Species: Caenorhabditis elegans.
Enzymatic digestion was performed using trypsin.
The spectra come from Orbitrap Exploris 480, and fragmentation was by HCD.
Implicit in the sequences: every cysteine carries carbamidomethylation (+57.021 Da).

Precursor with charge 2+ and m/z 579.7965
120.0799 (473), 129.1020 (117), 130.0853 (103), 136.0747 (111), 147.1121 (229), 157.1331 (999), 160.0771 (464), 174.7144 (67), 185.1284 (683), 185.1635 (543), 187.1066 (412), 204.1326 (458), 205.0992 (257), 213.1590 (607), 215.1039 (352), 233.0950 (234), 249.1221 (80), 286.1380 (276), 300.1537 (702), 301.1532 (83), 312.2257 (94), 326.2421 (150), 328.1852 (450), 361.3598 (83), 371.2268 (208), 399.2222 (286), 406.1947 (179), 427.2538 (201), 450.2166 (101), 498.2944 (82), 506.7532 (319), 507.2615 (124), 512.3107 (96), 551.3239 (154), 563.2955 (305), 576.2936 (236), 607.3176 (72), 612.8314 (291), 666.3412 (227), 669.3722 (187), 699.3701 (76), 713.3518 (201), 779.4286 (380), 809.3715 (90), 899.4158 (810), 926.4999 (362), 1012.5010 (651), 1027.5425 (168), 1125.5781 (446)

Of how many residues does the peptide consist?
10 residues in total.

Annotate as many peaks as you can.
F immonium 120.0799 | y1-H2O 129.1020 | y1-NH3 130.0853 | y1 147.1121 | a2 205.0992 | b2 233.0950 | y5 551.3239 | y6 666.3412 | y7 779.4286 | y8 926.4999 | y9 1027.5425

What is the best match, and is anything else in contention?
MTFLDFSGIK
Estimated confidence: high, 98%

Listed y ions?
y1, y5, y6, y7, y8 and y9.

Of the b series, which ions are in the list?
b2.